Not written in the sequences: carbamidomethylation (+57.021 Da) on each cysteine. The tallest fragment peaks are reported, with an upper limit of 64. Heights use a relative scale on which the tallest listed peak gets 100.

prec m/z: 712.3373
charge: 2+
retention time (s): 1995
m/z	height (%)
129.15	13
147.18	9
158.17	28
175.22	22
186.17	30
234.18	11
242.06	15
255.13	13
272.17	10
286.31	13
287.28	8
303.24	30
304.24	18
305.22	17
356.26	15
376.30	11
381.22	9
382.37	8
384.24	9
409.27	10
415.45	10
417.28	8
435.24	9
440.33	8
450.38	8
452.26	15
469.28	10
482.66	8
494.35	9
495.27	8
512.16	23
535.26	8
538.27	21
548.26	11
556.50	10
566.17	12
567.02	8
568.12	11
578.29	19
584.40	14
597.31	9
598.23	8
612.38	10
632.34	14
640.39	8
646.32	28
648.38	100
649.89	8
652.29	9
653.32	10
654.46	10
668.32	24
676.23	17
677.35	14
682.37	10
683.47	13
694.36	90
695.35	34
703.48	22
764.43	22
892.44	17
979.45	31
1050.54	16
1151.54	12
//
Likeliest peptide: NASTASGASVSDAASK - 99%
Mods: none
Chemical formula: C55H94N18O26
Monoisotopic mass: 1422.6587 Da
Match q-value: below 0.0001
Neutral mass: 1422.660 Da
Annotation:
y1-H2O 129.15
y1 147.18
a2 158.17
b2 186.17
y2 234.18
b3-H2O 255.13
y3 305.22
b4-H2O 356.26
y4 376.30
a5 417.28
y6 578.29
a8 632.34
y7 677.35
prec-H2O^2 703.48
y8 764.43
y10 892.44
y11 979.45
y12 1050.54
y13 1151.54

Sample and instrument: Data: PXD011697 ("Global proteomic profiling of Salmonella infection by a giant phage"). The sample is from Salmonella phage SPN3US. Experimental condition: material: cells; medium: M9CA medium with glucose. The peptides result from digestion with trypsin. Instrument = Orbitrap Fusion Lumos. MS2 resolution: low (0.5 m/z tolerance).